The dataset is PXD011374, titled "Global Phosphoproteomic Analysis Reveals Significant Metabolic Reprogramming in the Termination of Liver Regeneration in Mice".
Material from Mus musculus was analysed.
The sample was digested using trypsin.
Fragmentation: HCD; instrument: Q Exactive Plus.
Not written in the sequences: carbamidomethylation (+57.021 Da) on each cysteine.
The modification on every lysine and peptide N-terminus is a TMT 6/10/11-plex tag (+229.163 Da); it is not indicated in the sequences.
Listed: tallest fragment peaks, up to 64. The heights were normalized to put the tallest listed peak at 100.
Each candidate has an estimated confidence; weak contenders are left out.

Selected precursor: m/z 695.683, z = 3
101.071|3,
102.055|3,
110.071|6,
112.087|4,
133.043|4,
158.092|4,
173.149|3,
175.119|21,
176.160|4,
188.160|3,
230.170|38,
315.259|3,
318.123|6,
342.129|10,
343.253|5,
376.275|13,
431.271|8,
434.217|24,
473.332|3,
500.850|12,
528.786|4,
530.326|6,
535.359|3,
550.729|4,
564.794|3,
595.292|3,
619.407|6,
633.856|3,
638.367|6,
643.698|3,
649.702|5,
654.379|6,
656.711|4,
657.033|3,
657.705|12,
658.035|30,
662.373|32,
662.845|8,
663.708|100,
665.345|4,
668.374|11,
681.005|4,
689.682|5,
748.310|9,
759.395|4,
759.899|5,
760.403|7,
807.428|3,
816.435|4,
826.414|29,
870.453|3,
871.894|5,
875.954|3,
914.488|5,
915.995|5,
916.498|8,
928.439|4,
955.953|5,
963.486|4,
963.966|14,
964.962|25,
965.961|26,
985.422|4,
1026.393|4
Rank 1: LTEKESECTDVCR, 0.99
Chemical formula: C79[13C]8H147N21[15N]2O31S2
Cleavages seen: 6 of 12
Source protein: Solute carrier organic anion transporter family member 1A1 (Slco1a1, Q9QXZ6)
Organism: Mus musculus
Precursor neutral mass: 2084.027 Da
Residues the ladder does not order: T2-E5, S6-E7, C8-D10
Assigned peaks:
101.071|3 "n/a",
102.055|3 "imm E",
110.071|6 "n/a",
112.087|4 "imm R-17",
133.043|4 "imm C(cam)",
158.092|4 "y1-17",
173.149|3 "n/a",
175.119|21 "y1",
176.160|4 "n/a",
188.160|3 "n/a",
230.170|38 "intact tag",
315.259|3 "a1",
318.123|6 "y2-17",
342.129|10 "n/a",
343.253|5 "b1",
376.275|13 "n/a",
431.271|8 "n/a",
434.217|24 "y3",
473.332|3 "n/a",
500.850|12 "n/a",
528.786|4 "n/a",
530.326|6 "b5^2",
535.359|3 "n/a",
550.729|4 "n/a",
564.794|3 "n/a",
595.292|3 "n/a",
619.407|6 "n/a",
633.856|3 "n/a",
638.367|6 "b7^2",
643.698|3 "n/a",
649.702|5 "n/a",
654.379|6 "n/a",
656.711|4 "n/a",
657.033|3 "n/a",
657.705|12 "n/a",
658.035|30 "n/a",
662.373|32 "n/a",
662.845|8 "n/a",
663.708|100 "n/a",
665.345|4 "n/a",
668.374|11 "n/a",
681.005|4 "n/a",
689.682|5 "prec-18^3",
748.310|9 "n/a",
759.395|4 "n/a",
759.899|5 "b9-18^2",
760.403|7 "b9-18^2 13C",
807.428|3 "n/a",
816.435|4 "n/a",
826.414|29 "b10^2",
870.453|3 "n/a",
871.894|5 "y12^2",
875.954|3 "b11^2",
914.488|5 "n/a",
915.995|5 "n/a",
916.498|8 "n/a",
928.439|4 "n/a",
955.953|5 "b12^2",
963.486|4 "n/a",
963.966|14 "n/a",
964.962|25 "n/a",
965.961|26 "n/a",
985.422|4 "n/a",
1026.393|4 "y8"